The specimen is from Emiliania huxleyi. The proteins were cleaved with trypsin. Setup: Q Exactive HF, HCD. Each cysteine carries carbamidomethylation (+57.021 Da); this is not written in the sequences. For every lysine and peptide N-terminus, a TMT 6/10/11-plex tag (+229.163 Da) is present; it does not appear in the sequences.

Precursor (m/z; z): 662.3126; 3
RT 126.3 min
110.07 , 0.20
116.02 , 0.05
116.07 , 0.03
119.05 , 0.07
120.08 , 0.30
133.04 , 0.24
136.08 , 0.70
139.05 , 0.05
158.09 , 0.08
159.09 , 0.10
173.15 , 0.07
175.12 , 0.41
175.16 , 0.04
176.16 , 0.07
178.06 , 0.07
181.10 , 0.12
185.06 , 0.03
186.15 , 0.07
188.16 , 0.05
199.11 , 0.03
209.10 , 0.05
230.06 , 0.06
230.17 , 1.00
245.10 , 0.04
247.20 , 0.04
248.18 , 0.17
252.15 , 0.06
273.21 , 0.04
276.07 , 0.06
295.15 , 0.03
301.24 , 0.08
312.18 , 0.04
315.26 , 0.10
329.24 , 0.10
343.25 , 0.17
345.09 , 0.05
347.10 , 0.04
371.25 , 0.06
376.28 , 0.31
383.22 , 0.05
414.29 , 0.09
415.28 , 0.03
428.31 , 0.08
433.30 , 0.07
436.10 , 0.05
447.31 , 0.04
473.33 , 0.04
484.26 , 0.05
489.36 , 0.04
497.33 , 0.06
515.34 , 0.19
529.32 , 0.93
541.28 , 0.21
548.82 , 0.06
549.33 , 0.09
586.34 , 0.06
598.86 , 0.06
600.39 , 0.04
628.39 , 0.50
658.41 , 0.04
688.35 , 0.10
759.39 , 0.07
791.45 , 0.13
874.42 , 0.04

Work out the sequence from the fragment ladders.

The 3+ precursor ion, m/z 662.3126, has neutral mass 1983.916 Da.

y series | from C-terminus | start H2O + H+ (19.018):
y1 175.12: +156.10 = R
y2 312.18: +137.06 = H
y3 383.22: +71.04 = A
y4 484.26: +101.04 = T
y5 541.28: +57.02 = G
y6 688.35: +147.07 = F
y7 759.39: +71.04 = A
y8 874.42: +115.03 = D
Last y ion to MH+: 1110.50 = an unassigned stretch

b ions read from the N-terminal end; the starting point is a proton (1.007):
b1 343.25: +342.24 = L/I with the terminal +229.16
b2 414.29: +71.04 = A
b3 529.32: +115.03 = D
b4 628.39: +99.07 = V
b5 791.45: +163.06 = Y

From b 791.45, y 874.42 and the neutral mass: 320.06 = perhaps C(+57.02) + C(+57.02)

That gives LADVY<gap 320.06>DAFGTAHR; these steps do not settle the rest. I and L are not distinguished.

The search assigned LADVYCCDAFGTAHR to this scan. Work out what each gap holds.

320.06: C[Carbamidomethyl]C[Carbamidomethyl], 320.061 by calculation
Calculated mass 1983.913 Da; observed 1983.916 Da.

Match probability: 99%
Peaks accounted for: 110.07 -> Imm-H, 120.08 -> Imm-F, 133.04 -> Imm-C(cam), 136.08 -> Imm-Y, 158.09 -> y1-17, 175.12 -> y1, 209.10 -> internal-AH, 230.17 -> tag ion, 276.07 -> internal-CD, 295.15 -> y2-17, 312.18 -> y2, 315.26 -> a1, 343.25 -> b1, 347.10 -> internal-CDA, 383.22 -> y3, 414.29 -> b2, 436.10 -> internal-CCD, 484.26 -> y4, 529.32 -> b3, 541.28 -> y5, 600.39 -> a4, 628.39 -> b4, 688.35 -> y6, 759.39 -> y7, 791.45 -> b5, 874.42 -> y8